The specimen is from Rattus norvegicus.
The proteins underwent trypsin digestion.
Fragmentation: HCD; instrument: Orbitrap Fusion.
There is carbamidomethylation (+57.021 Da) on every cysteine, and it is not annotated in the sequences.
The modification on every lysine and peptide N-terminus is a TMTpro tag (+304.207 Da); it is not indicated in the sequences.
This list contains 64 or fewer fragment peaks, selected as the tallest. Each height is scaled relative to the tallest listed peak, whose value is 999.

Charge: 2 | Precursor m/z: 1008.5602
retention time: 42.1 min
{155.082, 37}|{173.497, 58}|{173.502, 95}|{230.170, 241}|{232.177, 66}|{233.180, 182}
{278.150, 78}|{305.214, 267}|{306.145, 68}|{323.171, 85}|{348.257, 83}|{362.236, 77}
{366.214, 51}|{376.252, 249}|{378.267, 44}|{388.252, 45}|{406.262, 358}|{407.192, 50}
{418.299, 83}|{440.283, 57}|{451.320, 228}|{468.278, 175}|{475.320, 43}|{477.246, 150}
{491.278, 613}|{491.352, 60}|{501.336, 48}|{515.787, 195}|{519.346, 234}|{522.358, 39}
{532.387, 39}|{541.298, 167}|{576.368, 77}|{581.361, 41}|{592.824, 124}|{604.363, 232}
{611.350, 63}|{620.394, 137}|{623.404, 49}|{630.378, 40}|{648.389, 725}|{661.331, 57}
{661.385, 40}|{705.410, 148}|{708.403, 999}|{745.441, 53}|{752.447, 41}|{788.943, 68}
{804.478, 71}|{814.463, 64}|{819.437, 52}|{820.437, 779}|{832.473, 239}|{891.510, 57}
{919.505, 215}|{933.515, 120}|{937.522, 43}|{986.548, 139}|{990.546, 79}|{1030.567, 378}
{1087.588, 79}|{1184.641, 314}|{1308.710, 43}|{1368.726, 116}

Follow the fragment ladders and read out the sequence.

Precursor (2+) at m/z 1008.5602: neutral mass 2015.106 Da.

y series, C-terminal residue first, counted from water plus a proton (19.018):
y1 451.320: +432.302 = K(+304.21)
y2 611.350: +160.030 = C(+57.02)
y3 708.403: +97.053 = P
y5 933.515: +225.112 = a gap (could be P + Q, in either order)
y6 1030.567: +97.052 = P
y7 1087.588: +57.021 = G
y8 1184.641: +97.053 = P
y10 1368.726: +184.085 = a gap (could be P + S, in either order)
From: last y ion; to: whole peptide (MH+); difference: 647.39 = an open gap

For the b series, read from the N-terminus and start from a proton (1.007):
b1 406.262: +405.255 = T with the terminal +304.21
b2 519.346: +113.084 = L/I
b3 648.389: +129.043 = E
b4 745.441: +97.052 = P
b5 832.473: +87.032 = S
b7 986.548: +154.075 = a gap (could be G + P, in either order)
b(n) 1308.710: +322.162 = an open gap
Beyond the last b ion, up to the whole peptide (MH+, less water): 689.39 = an open gap

These steps get as far as TLEPSPGP[225.112 Da]PCK, leaving the gaps open. I and L are not distinguished.

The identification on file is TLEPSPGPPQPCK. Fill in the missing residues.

225.112 Da is PQ, whose residues add up to 225.111.
Calculated mass 2015.101 Da; observed 2015.106 Da.

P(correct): 99%
Identified fragments:
ion	m/z
y3	708.403
b3	648.389
y6	1030.567
b1	406.262
y8	1184.641
intact tag	305.214
b5	832.473
b2	519.346
y1	451.320
y6^2+	515.787
int(PGPPQ)	477.246
b7	986.548
a3	620.394
y8^2+	592.824
y5	933.515
y10	1368.726
int(PPQ)	323.171
y7	1087.588
a5	804.478
b5-H2O	814.463
y2	611.350
a2	491.352
b4	745.441
y4-NH3	819.437
b2-H2O	501.336
a1	378.267
b10	1308.710
b3-H2O	630.378
int(PG)	155.082